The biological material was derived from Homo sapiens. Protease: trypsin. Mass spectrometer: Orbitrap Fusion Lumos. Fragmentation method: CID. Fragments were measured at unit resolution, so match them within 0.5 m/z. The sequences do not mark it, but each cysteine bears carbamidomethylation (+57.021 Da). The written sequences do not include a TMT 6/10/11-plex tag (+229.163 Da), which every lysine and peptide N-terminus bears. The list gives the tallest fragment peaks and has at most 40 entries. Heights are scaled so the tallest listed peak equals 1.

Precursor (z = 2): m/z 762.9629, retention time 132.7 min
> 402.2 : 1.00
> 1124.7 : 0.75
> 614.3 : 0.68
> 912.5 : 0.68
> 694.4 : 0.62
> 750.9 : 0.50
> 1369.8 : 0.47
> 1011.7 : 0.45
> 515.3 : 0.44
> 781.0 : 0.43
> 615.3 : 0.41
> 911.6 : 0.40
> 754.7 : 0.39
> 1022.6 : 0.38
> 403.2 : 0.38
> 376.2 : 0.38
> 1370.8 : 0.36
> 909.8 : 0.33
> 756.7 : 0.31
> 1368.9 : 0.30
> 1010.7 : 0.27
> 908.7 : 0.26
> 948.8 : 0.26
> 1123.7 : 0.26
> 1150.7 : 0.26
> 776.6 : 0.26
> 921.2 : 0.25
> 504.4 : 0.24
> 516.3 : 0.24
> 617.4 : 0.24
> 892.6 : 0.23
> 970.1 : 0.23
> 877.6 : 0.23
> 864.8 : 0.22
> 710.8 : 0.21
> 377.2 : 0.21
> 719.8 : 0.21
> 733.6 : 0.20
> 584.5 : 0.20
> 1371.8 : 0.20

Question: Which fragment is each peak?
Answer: y1 (376.2), y2 (504.4), y3 (617.4), y5 (911.6), y6 (1010.7), y7 (1123.7), b2 (402.2), b3 (515.3), b4 (614.3), prec-NH3 2+ (754.7), b2 iso1 (403.2)

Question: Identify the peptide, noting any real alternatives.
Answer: GDIVFFLQK (0.99)

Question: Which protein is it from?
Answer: Exopolyphosphatase PRUNE1 (PRUNE1, Q86TP1), residues 67 to 75.

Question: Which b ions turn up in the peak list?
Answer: b2, b3 and b4.

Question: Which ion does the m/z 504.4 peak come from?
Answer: The m/z 504.4 peak is y2, meaning the last 2 residues (QK), charge 1+.

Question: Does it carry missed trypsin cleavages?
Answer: None.